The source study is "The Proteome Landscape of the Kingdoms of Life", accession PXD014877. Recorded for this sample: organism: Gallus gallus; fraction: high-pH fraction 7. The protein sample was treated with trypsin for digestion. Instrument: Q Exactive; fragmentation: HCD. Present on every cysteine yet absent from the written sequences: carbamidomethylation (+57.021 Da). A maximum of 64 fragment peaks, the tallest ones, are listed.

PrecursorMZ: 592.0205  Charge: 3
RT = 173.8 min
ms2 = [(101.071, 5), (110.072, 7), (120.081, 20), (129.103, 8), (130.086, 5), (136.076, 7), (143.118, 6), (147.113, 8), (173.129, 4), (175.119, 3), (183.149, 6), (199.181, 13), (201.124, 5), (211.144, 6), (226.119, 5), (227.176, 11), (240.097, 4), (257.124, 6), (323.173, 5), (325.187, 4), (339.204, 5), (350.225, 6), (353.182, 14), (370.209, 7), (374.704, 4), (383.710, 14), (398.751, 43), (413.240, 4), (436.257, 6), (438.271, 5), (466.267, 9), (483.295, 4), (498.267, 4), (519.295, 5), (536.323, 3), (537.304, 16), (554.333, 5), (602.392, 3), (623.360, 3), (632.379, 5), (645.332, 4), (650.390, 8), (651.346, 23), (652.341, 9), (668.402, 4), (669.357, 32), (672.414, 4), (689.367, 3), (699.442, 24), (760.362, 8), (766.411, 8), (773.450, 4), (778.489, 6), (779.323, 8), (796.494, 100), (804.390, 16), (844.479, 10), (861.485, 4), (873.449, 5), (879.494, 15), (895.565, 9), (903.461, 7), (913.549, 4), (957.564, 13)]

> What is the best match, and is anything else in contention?
- QQLLADPLVPPQLTIK (confidence 99%)

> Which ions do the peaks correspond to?
101.071 [a1], 129.103 [y1-18], 130.086 [y1-17], 147.113 [y1], 183.149 [int PL-28], 199.181 [int LL-28], 211.144 [int PL], 226.119 [int PQ], 227.176 [int LL], 240.097 [b2-17], 257.124 [b2], 323.173 [int PPQ], 339.204 [int PQL], 350.225 [y6^2+], 353.182 [b3-17], 370.209 [b3], 398.751 [y7^2+], 413.240 [int LLAD], 436.257 [int PPQL], 466.267 [b4-17], 483.295 [b4], 536.323 [b5-18], 537.304 [b5-17], 554.333 [b5], 602.392 [y5], 632.379 [int PLVPPQ], 650.390 [int PPQLTI], 651.346 [b6-18], 669.357 [b6], 699.442 [y6], 766.411 [b7], 778.489 [y7-18], 796.494 [y7], 861.485 [b8-18], 879.494 [b8], 895.565 [y8]

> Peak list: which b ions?
b2, b3, b4, b5, b6, b7 and b8.

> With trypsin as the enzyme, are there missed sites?
No, none.